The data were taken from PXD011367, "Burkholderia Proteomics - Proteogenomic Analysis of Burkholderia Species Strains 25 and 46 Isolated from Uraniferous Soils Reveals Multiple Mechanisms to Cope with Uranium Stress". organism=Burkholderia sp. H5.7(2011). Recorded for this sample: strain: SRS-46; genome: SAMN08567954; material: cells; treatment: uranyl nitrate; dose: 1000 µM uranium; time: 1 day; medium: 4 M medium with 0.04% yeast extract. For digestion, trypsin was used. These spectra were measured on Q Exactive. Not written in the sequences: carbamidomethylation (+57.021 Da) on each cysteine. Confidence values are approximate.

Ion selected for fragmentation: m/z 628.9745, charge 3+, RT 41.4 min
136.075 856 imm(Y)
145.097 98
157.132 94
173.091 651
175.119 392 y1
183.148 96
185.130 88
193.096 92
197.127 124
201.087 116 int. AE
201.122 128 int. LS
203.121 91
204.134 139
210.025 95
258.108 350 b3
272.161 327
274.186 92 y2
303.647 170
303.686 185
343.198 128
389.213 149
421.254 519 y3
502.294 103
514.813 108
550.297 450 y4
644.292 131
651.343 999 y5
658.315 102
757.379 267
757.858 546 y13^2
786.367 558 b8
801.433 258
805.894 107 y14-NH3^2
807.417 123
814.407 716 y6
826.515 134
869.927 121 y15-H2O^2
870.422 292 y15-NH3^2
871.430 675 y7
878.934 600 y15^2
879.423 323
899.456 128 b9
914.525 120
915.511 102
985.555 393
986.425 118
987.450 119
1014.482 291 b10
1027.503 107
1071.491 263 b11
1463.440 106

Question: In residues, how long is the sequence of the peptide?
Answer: It contains 17 residues.

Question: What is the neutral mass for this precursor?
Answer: A neutral mass of 1883.902 Da follows from (m/z − 1.00728) × 3.

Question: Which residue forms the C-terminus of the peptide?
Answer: R, that is, arginine.

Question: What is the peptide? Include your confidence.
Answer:
  GAELSRGDIDGYTEFVR 99%
Probably mixed in: TAVALDAIINQK/2 at m/z 628.87, with b2 173.091, b3 272.161, b4 343.198, y3 389.213, y4 502.294, y8 914.525